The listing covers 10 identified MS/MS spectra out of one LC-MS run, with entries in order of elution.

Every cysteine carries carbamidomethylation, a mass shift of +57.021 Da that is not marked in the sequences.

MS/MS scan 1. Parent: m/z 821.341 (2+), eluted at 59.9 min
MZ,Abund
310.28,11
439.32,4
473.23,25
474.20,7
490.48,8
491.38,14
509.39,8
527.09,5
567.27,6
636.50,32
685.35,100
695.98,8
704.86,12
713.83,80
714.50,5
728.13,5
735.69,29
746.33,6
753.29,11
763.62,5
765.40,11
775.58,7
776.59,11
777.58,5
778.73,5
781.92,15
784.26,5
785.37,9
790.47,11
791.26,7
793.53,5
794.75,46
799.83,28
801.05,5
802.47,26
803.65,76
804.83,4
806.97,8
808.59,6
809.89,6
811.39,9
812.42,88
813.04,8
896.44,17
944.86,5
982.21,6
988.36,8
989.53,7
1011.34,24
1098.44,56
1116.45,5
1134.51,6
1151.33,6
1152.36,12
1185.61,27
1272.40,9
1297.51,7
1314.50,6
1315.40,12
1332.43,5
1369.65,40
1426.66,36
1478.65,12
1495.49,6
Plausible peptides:
#1 TNGPSSSDMEYYYK, firm
Intensity explained: 60% | Precursor neutral mass: 1640.667 Da
Marked peaks: {"y11++": 685.35, "precursor-H2O++": 812.42, "y12++": 713.83, "y8+": 1098.44, "y11+": 1369.65, "y12+": 1426.66, "y4+": 636.50, "y9+": 1185.61, "y3+": 473.23, "y7+": 1011.34, "y6+": 896.44, "b13-NH3+": 1478.65, "y12-H2O++": 704.86, "b11-NH3+": 1152.36, "b12-NH3+": 1315.40, "y2+": 310.28, "y5+": 765.40, "y10+": 1272.40, "b10-H2O+": 988.36, "y3+ 13C": 474.20, "b8+": 746.33, "b12-H2O+": 1314.50, "b13+": 1495.49, "b6-NH3+": 527.09, "b12+": 1332.43, "b5-H2O+": 439.32}

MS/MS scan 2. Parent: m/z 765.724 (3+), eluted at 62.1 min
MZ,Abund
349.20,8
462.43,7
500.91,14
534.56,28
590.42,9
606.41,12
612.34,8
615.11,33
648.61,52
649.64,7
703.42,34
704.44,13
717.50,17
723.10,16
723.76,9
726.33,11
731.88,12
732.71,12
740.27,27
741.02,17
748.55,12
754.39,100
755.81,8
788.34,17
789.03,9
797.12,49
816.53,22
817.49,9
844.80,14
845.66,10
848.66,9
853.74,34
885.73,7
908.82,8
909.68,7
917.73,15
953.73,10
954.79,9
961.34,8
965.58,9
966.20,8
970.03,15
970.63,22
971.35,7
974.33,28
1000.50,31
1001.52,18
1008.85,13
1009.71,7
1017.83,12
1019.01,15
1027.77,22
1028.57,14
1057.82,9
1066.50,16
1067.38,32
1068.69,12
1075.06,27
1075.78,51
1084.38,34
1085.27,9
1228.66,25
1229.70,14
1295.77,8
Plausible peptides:
#1 KLDNEREDLDNHLIQISDK, firm
Intensity explained: 53% | Precursor neutral mass: 2294.150 Da
Marked peaks: {"y11++": 648.61, "b13++": 797.12, "y18++": 1084.38, "b14++": 853.74, "y6+": 703.42, "b10++": 615.11, "b8+": 1000.50, "b16++": 974.33, "y9++": 534.56, "b18++ or y18-H2O++": 1075.06, "b12++": 740.27, "b10+": 1228.66, "y17++": 1027.77, "y7+": 816.53, "b8+ 13C": 1001.52, "y18+++": 723.10, "b15++": 917.73, "y16++": 970.03, "b8++": 500.91, "b10+ 13C": 1229.70, "y6+ 13C": 704.44, "b17++": 1017.83, "y14++": 848.66, "y7+ 13C": 817.49, "y5+": 590.42, "y3+": 349.20, "b15+++": 612.34, "y11+": 1295.77, "y4+": 462.43}

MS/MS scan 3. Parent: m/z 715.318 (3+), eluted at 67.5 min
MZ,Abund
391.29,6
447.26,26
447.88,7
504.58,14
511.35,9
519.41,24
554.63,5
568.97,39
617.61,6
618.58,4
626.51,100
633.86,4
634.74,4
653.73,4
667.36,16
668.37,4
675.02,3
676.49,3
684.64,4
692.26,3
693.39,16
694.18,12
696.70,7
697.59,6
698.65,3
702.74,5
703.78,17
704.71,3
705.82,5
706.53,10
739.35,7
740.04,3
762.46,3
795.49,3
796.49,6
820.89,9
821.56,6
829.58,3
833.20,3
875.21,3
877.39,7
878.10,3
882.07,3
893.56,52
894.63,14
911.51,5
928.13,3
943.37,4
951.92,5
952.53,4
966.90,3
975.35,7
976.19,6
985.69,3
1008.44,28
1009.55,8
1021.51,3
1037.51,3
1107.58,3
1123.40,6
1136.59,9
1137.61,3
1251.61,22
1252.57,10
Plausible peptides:
#1 KGHEYFCDVDPEYITDR, firm
Intensity explained: 65% | Precursor neutral mass: 2142.932 Da
Marked peaks: {"b10++": 626.51, "y7+": 893.56, "b9++": 568.97, "y16++ or y8+": 1008.44, "y7++": 447.26, "b8++": 519.41, "b10+": 1251.61, "y5+": 667.36, "y7+ 13C": 894.63, "y8++ or y4+": 504.58, "b10+ 13C": 1252.57, "b9+": 1136.59, "b13++": 820.89, "y3+": 391.29, "y6+": 796.49, "y14++": 911.51, "y5+ 13C": 668.37, "b11++": 675.02, "b8+": 1037.51, "b6+": 762.46, "y9+": 1107.58, "b16++": 985.69, "b15++": 928.13, "b9+ 13C": 1137.61}

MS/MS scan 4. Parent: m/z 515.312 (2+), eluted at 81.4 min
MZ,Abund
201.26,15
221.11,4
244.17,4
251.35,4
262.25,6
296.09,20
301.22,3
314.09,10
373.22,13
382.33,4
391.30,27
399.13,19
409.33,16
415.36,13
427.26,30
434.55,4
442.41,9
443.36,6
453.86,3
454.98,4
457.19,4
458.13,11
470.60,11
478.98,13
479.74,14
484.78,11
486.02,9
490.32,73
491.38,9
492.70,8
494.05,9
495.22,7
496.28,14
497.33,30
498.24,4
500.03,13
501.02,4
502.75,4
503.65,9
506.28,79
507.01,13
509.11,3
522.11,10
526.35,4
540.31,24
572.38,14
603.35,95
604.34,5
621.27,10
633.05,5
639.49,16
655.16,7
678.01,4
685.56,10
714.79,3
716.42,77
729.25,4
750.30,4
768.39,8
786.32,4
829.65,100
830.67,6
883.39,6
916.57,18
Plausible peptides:
#1 LSLLLVEDK, firm
Intensity explained: 67% | Precursor neutral mass: 1028.609 Da
Marked peaks: {"y7+": 829.65, "y5+": 603.35, "precursor-H2O++": 506.28, "y6+": 716.42, "y4+": 490.32, "b4+": 427.26, "y3+": 391.30, "b5+": 540.31, "b3-H2O+": 296.09, "y8+": 916.57, "b6+": 639.49, "b4-H2O+": 409.33, "b2+": 201.26, "y3-H2O+": 373.22, "y7++": 415.36, "b3+": 314.09, "y4+ 13C": 491.38, "b7+": 768.39, "y2+": 262.25, "b8+": 883.39, "y7+ 13C": 830.67, "y5+ 13C": 604.34, "y2-H2O+": 244.17}

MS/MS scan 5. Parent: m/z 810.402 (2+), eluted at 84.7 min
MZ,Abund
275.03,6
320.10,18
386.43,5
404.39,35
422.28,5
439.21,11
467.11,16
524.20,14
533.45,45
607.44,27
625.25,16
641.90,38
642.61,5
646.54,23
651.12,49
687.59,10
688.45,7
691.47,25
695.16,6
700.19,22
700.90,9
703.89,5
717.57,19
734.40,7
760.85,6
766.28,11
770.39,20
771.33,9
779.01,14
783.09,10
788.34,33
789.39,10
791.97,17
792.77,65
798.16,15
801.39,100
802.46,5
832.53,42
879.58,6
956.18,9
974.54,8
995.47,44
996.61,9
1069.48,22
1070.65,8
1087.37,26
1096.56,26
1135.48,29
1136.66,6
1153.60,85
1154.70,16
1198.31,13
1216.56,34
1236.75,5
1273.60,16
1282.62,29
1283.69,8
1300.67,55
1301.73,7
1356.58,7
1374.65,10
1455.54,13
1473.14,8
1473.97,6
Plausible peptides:
#1 GYVFGTYDAIEGTVK, firm
Intensity explained: 72% | Precursor neutral mass: 1618.789 Da
Marked peaks: {"precursor-H2O++": 801.39, "y11+": 1153.60, "y12+": 1300.67, "y12++": 651.12, "y5+": 533.45, "y9+": 995.47, "y8+": 832.53, "y4+": 404.39, "b11+": 1216.56, "b7+": 788.34, "y12-H2O+": 1282.62, "b6-H2O+": 607.44, "y10+": 1096.56, "b10+": 1087.37, "y13-H2O++": 691.47, "y6+": 646.54, "b10-H2O+": 1069.48, "b7-H2O+": 770.39, "y7+": 717.57, "b3+": 320.10, "b12+": 1273.60, "b4+": 467.11, "b6+": 625.25, "y11+ 13C": 1154.70, "b5+": 524.20, "a4+": 439.21, "b7+ 13C": 789.39, "b13+": 1374.65, "y9+ 13C": 996.61, "b7-H2O+ 13C": 771.33, "y12-H2O+ 13C": 1283.69, "b9+": 974.54, "b10-H2O+ 13C": 1070.65, "b13-H2O+": 1356.58, "y12+ 13C": 1301.73, "y4-H2O+": 386.43}

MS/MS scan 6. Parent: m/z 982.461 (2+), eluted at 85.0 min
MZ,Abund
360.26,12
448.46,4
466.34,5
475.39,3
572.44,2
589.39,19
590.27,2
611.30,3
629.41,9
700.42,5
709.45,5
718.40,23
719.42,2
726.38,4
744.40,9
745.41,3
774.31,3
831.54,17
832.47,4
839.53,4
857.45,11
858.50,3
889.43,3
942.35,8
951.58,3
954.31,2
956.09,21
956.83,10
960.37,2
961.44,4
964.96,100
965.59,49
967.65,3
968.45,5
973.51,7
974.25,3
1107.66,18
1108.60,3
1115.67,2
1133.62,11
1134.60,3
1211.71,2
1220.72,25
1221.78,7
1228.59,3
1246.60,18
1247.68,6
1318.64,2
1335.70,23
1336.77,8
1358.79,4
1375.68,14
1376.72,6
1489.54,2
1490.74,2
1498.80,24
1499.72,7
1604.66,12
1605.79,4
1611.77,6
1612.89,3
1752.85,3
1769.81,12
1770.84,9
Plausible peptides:
#1 GHGTLYDLEFLENDQGR, firm
Intensity explained: 63% | Precursor neutral mass: 1962.907 Da
Marked peaks: {"y10+": 1220.72, "y12+": 1498.80, "y11+": 1335.70, "y6+": 718.40, "y5+": 589.39, "y9+": 1107.66, "b11+": 1246.60, "y7+": 831.54, "b12+": 1375.68, "y15+": 1769.81, "b14+": 1604.66, "y3+": 360.26, "b10+": 1133.62, "b8+": 857.45, "b7+": 744.40, "b6+": 629.41, "y15+ 13C": 1770.84, "y11+ 13C": 1336.77, "y10+ 13C": 1221.78, "y12+ 13C": 1499.72, "precursor-H2O++": 973.51, "b12+ 13C": 1376.72, "y13+": 1611.77, "b11+ 13C": 1247.68, "b9-H2O+": 968.45, "b5+": 466.34, "y6-H2O+": 700.42, "b14+ 13C": 1605.79, "y8-NH3+": 961.44, "y7+ 13C": 832.47, "b5-H2O+": 448.46, "b7-H2O+": 726.38, "b8-H2O+": 839.53, "y15-NH3+": 1752.85, "b11-H2O+": 1228.59, "y9+ 13C": 1108.60, "y13+ 13C": 1612.89, "y4+": 475.39, "b8+ 13C": 858.50, "b7+ 13C": 745.41, "b6-H2O+": 611.30, "b10+ 13C": 1134.60, "b10-H2O+": 1115.67, "y5+ 13C": 590.27, "y11-NH3+": 1318.64, "y6+ 13C": 719.42}

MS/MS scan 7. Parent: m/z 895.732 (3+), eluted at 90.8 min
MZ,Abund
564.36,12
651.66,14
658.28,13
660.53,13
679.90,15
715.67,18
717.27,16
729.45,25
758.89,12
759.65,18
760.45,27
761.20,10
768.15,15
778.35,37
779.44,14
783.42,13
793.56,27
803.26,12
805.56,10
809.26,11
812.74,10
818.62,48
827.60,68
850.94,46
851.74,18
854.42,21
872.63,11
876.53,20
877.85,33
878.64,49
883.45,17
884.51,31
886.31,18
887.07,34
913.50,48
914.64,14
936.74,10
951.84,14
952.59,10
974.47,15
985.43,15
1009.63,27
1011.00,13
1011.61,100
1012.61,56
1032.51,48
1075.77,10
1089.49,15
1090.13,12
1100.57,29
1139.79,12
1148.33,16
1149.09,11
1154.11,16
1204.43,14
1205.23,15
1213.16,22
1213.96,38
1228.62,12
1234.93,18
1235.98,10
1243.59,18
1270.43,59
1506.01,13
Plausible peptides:
#1 LFEFMHETHEGVQDMACDTFIK, firm
Intensity explained: 29% | Precursor neutral mass: 2684.174 Da
Marked peaks: {"b21++": 1270.43, "b14++": 850.94, "b20++": 1213.96, "y9+": 1100.57, "y17++": 1009.63, "b13++": 793.56, "b12++": 729.45, "y20++": 1213.16, "y7+": 854.42, "y15++": 876.53, "y18+++": 717.27, "b11++": 679.90, "b18++": 1089.49, "y8+": 985.43, "b16++": 951.84, "y6+": 783.42, "y10+": 1228.62, "b6+": 805.56}

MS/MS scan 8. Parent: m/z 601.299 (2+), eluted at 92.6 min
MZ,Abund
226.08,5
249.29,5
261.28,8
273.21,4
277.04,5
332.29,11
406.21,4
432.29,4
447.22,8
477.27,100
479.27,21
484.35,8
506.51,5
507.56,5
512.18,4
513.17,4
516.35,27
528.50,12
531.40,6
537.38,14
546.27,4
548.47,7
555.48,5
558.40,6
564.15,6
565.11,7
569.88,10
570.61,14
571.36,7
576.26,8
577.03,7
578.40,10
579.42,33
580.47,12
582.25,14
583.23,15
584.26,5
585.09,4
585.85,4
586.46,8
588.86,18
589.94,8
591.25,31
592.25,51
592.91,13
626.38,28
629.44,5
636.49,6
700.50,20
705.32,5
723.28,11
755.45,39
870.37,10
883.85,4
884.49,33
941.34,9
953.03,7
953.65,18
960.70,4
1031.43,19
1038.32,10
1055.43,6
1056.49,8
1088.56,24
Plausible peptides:
#1 IGFEEFFANK, firm
Intensity explained: 39% | Precursor neutral mass: 1200.583 Da
Marked peaks: {"precursor-H2O++": 592.25, "y6+": 755.45, "y7+": 884.49, "y5+": 626.38, "y8++": 516.35, "y9+": 1088.56, "y4+": 479.27, "y8+": 1031.43, "b6+": 723.28, "y3+": 332.29, "b7+": 870.37, "b8+": 941.34, "y2+": 261.28, "b4+": 447.22, "b5+": 576.26, "b5-H2O+": 558.40, "b9+": 1055.43, "b6-H2O+": 705.32}

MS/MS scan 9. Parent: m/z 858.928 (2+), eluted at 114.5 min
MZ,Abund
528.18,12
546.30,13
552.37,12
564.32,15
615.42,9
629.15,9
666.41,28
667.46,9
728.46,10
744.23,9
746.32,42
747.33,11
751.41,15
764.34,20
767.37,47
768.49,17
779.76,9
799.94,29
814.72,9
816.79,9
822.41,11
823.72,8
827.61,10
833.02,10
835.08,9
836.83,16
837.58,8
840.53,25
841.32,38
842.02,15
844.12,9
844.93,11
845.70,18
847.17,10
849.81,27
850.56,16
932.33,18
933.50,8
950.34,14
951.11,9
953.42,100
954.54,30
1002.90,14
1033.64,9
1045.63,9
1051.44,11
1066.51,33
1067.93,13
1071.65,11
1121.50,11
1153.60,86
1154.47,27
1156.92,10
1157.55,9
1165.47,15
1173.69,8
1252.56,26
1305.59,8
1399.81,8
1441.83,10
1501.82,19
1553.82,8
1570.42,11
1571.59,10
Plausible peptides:
#1 TESFVSLWTNYLEK, firm
Intensity explained: 56% | Precursor neutral mass: 1715.841 Da
Marked peaks: {"y7+": 953.42, "y9+": 1153.60, "y6+": 767.37, "b7-H2O+": 746.32, "y8+": 1066.51, "y7+ 13C": 954.54, "y5+": 666.41, "precursor-H2O++": 849.81, "y9+ 13C": 1154.47, "y10+": 1252.56, "b7+": 764.34, "b8-H2O+": 932.33, "y6+ 13C": 768.49, "b10+": 1165.47, "b5+": 564.32, "b8+": 950.34, "b5-H2O+": 546.30, "y4+": 552.37, "b9+": 1051.44, "b7-H2O+ 13C": 747.33, "y5+ 13C": 667.46, "b8-H2O+ 13C": 933.50, "b13-NH3+": 1553.82, "y11+": 1399.81}

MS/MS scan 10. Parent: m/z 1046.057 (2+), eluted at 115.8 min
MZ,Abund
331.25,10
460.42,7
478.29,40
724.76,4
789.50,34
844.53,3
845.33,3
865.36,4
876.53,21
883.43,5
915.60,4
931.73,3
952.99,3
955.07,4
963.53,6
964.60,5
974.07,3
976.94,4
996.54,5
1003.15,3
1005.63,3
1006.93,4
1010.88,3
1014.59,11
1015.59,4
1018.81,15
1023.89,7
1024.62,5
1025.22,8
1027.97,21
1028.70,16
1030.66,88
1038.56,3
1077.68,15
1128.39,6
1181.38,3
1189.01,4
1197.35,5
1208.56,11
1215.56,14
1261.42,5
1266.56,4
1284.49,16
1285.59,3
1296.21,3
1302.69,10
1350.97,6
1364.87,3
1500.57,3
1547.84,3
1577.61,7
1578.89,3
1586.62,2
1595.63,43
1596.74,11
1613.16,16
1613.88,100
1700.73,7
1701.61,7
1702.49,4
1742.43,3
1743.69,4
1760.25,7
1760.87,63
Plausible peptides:
#1 VLEVVETLMNSSPTIFPSK, firm
Intensity explained: 46% | Precursor neutral mass: 2090.099 Da
Marked peaks: {"b15+": 1613.88, "b16+": 1760.87, "y4+": 478.29, "y7+": 789.50, "y8+": 876.53, "y10+": 1077.68, "b11+": 1215.56, "b9+": 1014.59, "y11+": 1208.56, "b12+": 1302.69, "y3+": 331.25, "y9+": 963.53, "b8+": 883.43, "b9+ 13C": 1015.59}

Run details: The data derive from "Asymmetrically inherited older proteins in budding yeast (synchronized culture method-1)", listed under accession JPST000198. The origin of the sample is Saccharomyces cerevisiae. Sample details: material: daughter cells; treatment: alpha-factor synchronization; time: one cell cycle after G1 release; fraction: fraction 4. Protease for the digest: trypsin. Data were collected on LTQ Orbitrap. Expect fragment mass errors of up to 0.5 m/z.